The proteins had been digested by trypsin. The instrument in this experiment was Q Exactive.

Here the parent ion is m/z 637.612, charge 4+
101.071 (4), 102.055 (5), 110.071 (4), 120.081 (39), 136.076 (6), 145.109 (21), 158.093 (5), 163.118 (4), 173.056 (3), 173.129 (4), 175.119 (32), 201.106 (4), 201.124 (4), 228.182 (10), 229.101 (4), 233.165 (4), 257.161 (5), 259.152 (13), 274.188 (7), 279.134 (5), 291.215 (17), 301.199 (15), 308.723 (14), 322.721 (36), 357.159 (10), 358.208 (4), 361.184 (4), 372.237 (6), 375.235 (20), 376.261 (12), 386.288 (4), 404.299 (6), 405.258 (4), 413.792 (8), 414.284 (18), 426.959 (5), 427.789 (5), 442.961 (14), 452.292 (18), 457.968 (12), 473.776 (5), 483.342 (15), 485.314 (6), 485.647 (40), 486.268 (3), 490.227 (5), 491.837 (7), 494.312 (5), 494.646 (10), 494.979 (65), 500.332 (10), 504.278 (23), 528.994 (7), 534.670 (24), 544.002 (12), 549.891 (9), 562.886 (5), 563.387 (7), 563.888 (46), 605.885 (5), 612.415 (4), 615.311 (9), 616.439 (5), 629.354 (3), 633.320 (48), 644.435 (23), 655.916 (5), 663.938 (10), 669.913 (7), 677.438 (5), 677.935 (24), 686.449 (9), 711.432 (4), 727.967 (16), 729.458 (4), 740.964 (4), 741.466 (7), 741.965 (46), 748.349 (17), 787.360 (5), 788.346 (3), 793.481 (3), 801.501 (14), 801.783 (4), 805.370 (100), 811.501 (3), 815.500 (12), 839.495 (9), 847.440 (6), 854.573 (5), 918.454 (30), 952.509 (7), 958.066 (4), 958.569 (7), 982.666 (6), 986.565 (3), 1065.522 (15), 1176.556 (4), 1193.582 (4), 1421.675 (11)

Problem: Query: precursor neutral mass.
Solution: 2546.419 Da, calculated as (m/z − 1.00728) × 4.

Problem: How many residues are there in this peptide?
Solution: The peptide has 18 residues.

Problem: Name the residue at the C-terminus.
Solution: Arginine, symbol R.

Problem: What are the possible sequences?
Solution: (+144.10)-NLK(+144.10)PIK(+144.10)PMQFLGDEETVR
Assignment confidence: secure, 99%

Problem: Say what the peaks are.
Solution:
  805.370 y_7
  494.979 b_9^3
  633.320 y_5
  563.888 b_6^2
  741.965 b_9^2
  120.081 imm(F)
  322.721 b_3^2
  175.119 y_1
  918.454 y_8
  677.935 b_8^2
  504.278 y_4
  644.435 b_3
  145.109 whole tag
  375.235 y_3
  452.292 b_8^3
  748.349 y_6
  1065.522 y_9
  483.342 LK(+144.10)P internal
  259.152 b_1
  376.261 b_6^3
  544.002 b_10^3
  815.500 b_10^2
  1421.675 y_12
  357.159 PMQ internal
  839.495 PIK(+144.10)PMQ internal
  615.311 y_5-18
  958.569 b_13^2 13C
  952.509 y_15^2
  274.188 y_2
  372.237 b_2
  847.440 y_13^2
  854.573 b_5
  427.789 b_5^2
  158.093 y_1-17
  616.439 a_3
  787.360 y_7-18
  257.161 y_2-17
  102.055 imm(E)
  101.071 imm(Q)
  1176.556 y_10-17
  711.432 PIK(+144.10)PM internal
  386.288 LK(+144.10) internal
  229.101 PM internal
  358.208 y_3-17
  1193.582 y_10
  173.129 TV-28 internal
  958.066 b_13^2
  201.124 TV internal
  201.106 PM-28 internal
  612.415 b_7^2
  486.268 y_4-18
  788.346 y_7-17
  629.354 K(+144.10)PMQ internal
  173.056 GD internal

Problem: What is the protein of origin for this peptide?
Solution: Phosphoglycerate mutase 1 (Pgam1, Q9DBJ1), residues 223 to 240.

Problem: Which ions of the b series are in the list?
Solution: b1, b2, b3, b5, b6, b7, b8, b9, b10 and b13.